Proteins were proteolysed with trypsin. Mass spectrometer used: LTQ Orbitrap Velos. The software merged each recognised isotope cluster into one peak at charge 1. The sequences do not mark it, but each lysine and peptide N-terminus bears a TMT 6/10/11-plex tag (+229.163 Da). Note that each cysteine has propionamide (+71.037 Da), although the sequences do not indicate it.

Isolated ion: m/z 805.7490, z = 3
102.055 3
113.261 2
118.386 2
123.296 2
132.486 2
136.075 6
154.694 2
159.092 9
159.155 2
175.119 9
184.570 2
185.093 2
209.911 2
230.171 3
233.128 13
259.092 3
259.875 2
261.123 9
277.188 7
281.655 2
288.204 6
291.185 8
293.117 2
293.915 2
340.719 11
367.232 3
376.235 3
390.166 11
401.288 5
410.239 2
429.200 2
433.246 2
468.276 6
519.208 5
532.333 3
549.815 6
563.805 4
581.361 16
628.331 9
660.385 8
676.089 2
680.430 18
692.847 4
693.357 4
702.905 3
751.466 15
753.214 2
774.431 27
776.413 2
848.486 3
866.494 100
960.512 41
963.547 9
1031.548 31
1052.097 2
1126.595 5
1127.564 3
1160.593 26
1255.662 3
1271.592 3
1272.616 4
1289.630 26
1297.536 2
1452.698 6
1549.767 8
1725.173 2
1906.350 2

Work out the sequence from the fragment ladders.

Taking the precursor at m/z 805.7490 with its charge of 3+, we get a neutral mass of 2414.225 Da.

y ladder as read from the C-terminus, with water plus a proton (19.018) as the base:
y1 175.119: +156.101 = R
y2 288.204: +113.085 = L/I
y3 401.288: +113.084 = L/I
y4 532.333: +131.045 = M
y5 660.385: +128.052 = Q
y6 774.431: +114.046 = N
y7 960.512: +186.081 = W
y8 1031.548: +71.036 = A
y9 1160.593: +129.045 = E
y10 1289.630: +129.037 = E
y11 1452.698: +163.068 = Y
y12 1549.767: +97.069 = P
Subtract the last y ion from the whole peptide (MH+): 865.47 = an unassigned stretch

b series | from N-terminus | start H+ (1.007):
b1 367.232: +366.225 = H with the terminal +229.16
b2 468.276: +101.044 = T
b3 581.361: +113.085 = L/I
b4 680.430: +99.069 = V
b5 751.466: +71.036 = A
b6 866.494: +115.028 = D
b7 963.547: +97.053 = P
b9 1255.662: +292.115 = possibly E + Y (order not shown)

Record: peptide HTLVADPYEEAWNQMLLR, matched; mass 2414.226 Da, calculated. The ladders do not distinguish L from I.

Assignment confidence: almost certain
Matched peaks:
  866.49 b6
  960.51 y7
  1031.55 y8
  774.43 y6
  1289.63 y10
  1160.59 y9
  680.43 b4
  581.36 b3
  751.47 b5
  233.13 int(PY-CO)
  340.72 b4(2+)
  390.17 int(PYE)
  628.33 b9(2+)
  963.55 b7
  261.12 int(PY)
  159.09 Imm-W
  175.12 y1
  1549.77 y12
  291.19 b3(2+)
  660.39 y5
  1452.70 y11
  468.28 b2
  288.20 y2
  136.08 Imm-Y
  519.21 int(PYEE)
  401.29 y3
  563.81 b8(2+)
  1272.62 y10-NH3
  692.85 b10(2+)
  259.09 int(EE)
  376.24 b5(2+)
  1255.66 b9
  367.23 b1
  102.06 Imm-E
  230.17 intact tag
  848.49 b6-H2O
  532.33 y4